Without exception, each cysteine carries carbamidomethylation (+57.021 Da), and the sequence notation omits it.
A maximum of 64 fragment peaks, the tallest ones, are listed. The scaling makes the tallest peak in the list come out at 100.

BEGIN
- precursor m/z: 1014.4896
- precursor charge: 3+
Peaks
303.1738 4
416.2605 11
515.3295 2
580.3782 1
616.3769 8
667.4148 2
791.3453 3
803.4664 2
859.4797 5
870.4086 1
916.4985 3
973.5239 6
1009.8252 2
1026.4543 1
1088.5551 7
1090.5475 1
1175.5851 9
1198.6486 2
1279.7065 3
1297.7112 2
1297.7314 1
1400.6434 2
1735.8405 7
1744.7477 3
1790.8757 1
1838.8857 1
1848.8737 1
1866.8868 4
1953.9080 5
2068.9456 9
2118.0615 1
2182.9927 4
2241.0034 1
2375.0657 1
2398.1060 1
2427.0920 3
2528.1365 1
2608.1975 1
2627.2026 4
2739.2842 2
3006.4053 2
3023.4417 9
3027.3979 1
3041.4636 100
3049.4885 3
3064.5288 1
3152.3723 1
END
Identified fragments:
- 3041.4636: prec
- 416.2605: y3
- 2068.9456: b18
- 1175.5851: y11
- 616.3769: y5
- 1735.8405: b15
- 1088.5551: y10
- 973.5239: y9
- 859.4797: y7
- 1953.9080: b17
- 1866.8868: b16
- 2182.9927: b20
- 303.1738: y2
- 1744.7477: y15
- 916.4985: y8
- 1279.7065: b12-H2O
- 791.3453: y14++
- 1297.7112: b12
- 667.4148: b6
- 1198.6486: b11
- 515.3295: y4
- 1400.6434: y25++
- 2739.2842: b25
- 2375.0657: y21
- 1026.4543: b18-NH3++
- 2608.1975: b24-H2O
- 1838.8857: a16
- 580.3782: b5
- 1848.8737: b16-H2O
Proposed sequence: IKPLQSPAEFSVYCDMSDGGGWTVIQR, very strong, 99%
Modified residues: only the fixed ones
Elemental formula: C134H205N35O42S2
Theoretical neutral mass: 3040.4423 Da
Precursor mass error: +1.5 ppm
Share of listed intensity explained: 85%
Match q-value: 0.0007
From protein: Fibrinogen-like protein 1 (FGL1, Q08830)
Species: Homo sapiens
Measured neutral mass: 3040.447 Da

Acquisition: The sample material stems from Homo sapiens. Enzyme: trypsin. MS/MS acquired on timsTOF Pro. These are deconvoluted peaks, so an ion of higher charge, the precursor included, can appear at its 1+ m/z.